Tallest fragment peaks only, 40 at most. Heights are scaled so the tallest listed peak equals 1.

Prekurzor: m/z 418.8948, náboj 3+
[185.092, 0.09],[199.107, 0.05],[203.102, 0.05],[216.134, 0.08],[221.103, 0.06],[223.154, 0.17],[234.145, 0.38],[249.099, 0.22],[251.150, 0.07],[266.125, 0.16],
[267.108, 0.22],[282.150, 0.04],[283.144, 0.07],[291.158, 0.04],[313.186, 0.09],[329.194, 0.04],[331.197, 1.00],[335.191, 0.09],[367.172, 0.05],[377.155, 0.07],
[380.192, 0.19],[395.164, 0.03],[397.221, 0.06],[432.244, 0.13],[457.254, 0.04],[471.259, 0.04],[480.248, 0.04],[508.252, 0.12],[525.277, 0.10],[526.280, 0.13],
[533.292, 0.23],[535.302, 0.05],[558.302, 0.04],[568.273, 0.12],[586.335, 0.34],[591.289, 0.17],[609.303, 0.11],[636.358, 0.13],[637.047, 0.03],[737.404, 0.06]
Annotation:
185.092 int PS
199.107 int TP
203.102 int TT
216.134 y2-H2O
234.145 y2
249.099 int EH-H2O
266.125 int HQ
267.108 int EH
313.186 y3-H2O
331.197 y3
367.172 int HQT
377.155 int EHQ-H2O
380.192 b3
395.164 int EHQ
432.244 y4
508.252 b4
533.292 y5
591.289 b5-H2O
609.303 b5
Rank 1: IEHQTITTPSK (99%)
Modified residues: none; Formula: C54H91N15O19; Calculated monoisotopic mass: 1253.6616 Da; Explained intensity: 66%; Bonds covered: 7 of 10; Protein: Replication factor C subunit 3 (RFC3, P40938); Taxon: Homo sapiens; Observed mass: 1253.663 Da; Order not fixed by the main ion series: I1-H3, S10-K11

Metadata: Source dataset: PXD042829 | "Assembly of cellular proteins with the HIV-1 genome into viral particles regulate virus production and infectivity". Sample source (organism): Homo sapiens. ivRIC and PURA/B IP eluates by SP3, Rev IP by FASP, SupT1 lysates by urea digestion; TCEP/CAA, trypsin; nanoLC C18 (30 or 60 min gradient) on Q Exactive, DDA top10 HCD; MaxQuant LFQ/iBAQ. Proteolysis: trypsin. The instrument was Q Exactive. Processing: isotope clusters collapsed and converted to charge 1; other peaks left as measured.